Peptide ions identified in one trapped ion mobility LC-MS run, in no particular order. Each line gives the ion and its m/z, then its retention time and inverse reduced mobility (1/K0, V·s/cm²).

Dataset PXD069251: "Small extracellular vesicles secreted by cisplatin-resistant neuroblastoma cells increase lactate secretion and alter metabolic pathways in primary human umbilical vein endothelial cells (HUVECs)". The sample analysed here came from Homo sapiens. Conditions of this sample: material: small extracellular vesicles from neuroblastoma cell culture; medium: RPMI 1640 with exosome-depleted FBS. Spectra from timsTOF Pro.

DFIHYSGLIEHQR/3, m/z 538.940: 28.6 min, 1/K0 0.823
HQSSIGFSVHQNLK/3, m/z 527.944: 16.8 min, 1/K0 0.859
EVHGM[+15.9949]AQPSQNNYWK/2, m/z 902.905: 14.5 min, 1/K0 1.068
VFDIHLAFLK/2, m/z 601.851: 44.1 min, 1/K0 0.922
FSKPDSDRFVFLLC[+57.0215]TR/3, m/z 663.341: 36.6 min, 1/K0 0.873
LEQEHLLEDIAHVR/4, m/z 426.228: 32.2 min, 1/K0 0.768
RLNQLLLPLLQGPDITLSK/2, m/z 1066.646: 52.3 min, 1/K0 1.216
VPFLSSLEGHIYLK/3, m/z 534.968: 44.2 min, 1/K0 0.840
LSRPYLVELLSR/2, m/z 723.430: 39.9 min, 1/K0 1.005
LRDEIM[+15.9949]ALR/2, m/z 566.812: 18.1 min, 1/K0 0.897
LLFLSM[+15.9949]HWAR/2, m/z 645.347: 35.6 min, 1/K0 0.981
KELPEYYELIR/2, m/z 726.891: 32.0 min, 1/K0 0.984
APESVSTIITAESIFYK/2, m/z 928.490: 49.1 min, 1/K0 1.217
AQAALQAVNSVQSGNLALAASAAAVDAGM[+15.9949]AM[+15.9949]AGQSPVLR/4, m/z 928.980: 48.2 min, 1/K0 1.159
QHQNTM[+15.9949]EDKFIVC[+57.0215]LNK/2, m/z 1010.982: 21.3 min, 1/K0 1.152
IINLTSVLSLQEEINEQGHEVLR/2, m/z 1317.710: 52.0 min, 1/K0 1.402
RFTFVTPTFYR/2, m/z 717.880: 35.8 min, 1/K0 1.011
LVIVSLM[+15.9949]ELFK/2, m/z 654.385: 54.5 min, 1/K0 0.961
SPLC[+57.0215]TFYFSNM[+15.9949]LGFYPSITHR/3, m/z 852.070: 48.4 min, 1/K0 0.982
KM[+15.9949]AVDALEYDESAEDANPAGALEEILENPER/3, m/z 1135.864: 51.6 min, 1/K0 1.062
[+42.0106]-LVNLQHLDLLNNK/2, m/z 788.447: 46.0 min, 1/K0 1.080
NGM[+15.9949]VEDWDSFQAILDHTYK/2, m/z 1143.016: 46.3 min, 1/K0 1.261
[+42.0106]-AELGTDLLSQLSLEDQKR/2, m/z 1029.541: 47.1 min, 1/K0 1.255
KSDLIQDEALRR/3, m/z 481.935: 15.7 min, 1/K0 0.771
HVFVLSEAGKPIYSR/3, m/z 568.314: 25.3 min, 1/K0 0.889
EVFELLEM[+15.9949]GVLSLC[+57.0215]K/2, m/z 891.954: 57.2 min, 1/K0 1.068
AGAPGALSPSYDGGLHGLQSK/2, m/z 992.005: 26.6 min, 1/K0 1.193
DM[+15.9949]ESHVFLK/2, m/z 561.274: 16.7 min, 1/K0 0.886
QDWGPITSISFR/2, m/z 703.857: 42.8 min, 1/K0 0.970
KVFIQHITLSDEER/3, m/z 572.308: 22.6 min, 1/K0 0.848
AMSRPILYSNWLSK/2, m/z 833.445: 35.0 min, 1/K0 1.092
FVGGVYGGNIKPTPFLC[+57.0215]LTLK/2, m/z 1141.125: 46.4 min, 1/K0 1.313
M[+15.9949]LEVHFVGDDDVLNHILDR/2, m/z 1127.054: 45.1 min, 1/K0 1.253
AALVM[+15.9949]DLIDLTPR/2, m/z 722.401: 49.1 min, 1/K0 0.995
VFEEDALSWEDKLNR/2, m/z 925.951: 35.9 min, 1/K0 1.158
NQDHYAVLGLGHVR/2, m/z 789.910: 21.8 min, 1/K0 1.060
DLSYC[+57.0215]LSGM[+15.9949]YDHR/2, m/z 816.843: 24.9 min, 1/K0 1.059
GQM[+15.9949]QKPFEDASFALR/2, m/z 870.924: 28.1 min, 1/K0 1.086
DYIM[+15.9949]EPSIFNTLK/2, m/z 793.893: 44.9 min, 1/K0 1.037
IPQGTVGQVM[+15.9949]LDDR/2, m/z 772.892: 24.9 min, 1/K0 1.016
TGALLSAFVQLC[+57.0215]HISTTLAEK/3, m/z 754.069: 54.5 min, 1/K0 0.980
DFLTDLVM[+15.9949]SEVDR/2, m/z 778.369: 54.7 min, 1/K0 1.022
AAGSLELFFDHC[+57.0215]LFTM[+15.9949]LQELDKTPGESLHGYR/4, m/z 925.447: 53.6 min, 1/K0 1.093
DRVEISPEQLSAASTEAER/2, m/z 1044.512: 28.7 min, 1/K0 1.157
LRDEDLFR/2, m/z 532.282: 20.5 min, 1/K0 0.881
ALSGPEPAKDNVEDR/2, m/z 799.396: 13.2 min, 1/K0 1.038
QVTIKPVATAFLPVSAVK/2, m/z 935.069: 40.3 min, 1/K0 1.157
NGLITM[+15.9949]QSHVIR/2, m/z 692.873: 17.7 min, 1/K0 1.023
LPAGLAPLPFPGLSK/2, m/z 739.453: 49.7 min, 1/K0 1.018
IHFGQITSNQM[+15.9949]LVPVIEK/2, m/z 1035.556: 37.1 min, 1/K0 1.183
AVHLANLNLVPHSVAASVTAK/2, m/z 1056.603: 33.4 min, 1/K0 1.241
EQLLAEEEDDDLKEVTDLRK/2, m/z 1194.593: 34.6 min, 1/K0 1.264
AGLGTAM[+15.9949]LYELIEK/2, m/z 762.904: 44.4 min, 1/K0 1.071
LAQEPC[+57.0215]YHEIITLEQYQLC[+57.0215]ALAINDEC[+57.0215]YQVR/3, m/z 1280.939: 51.4 min, 1/K0 1.112
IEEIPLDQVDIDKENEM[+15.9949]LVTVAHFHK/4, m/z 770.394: 39.7 min, 1/K0 1.001
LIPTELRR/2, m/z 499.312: 17.4 min, 1/K0 0.861
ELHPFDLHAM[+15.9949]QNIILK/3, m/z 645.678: 34.4 min, 1/K0 0.948
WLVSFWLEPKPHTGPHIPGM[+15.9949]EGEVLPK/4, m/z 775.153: 43.0 min, 1/K0 1.040
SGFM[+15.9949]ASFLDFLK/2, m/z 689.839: 53.8 min, 1/K0 0.983
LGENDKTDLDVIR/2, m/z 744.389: 23.7 min, 1/K0 1.012
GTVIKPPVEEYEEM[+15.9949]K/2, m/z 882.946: 23.1 min, 1/K0 1.083
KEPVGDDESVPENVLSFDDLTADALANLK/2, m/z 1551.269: 56.3 min, 1/K0 1.398
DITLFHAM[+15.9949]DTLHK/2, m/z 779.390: 27.3 min, 1/K0 1.057
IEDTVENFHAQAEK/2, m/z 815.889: 18.0 min, 1/K0 1.048
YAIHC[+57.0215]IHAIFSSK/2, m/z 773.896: 24.6 min, 1/K0 1.065
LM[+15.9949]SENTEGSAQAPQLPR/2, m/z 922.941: 21.2 min, 1/K0 1.078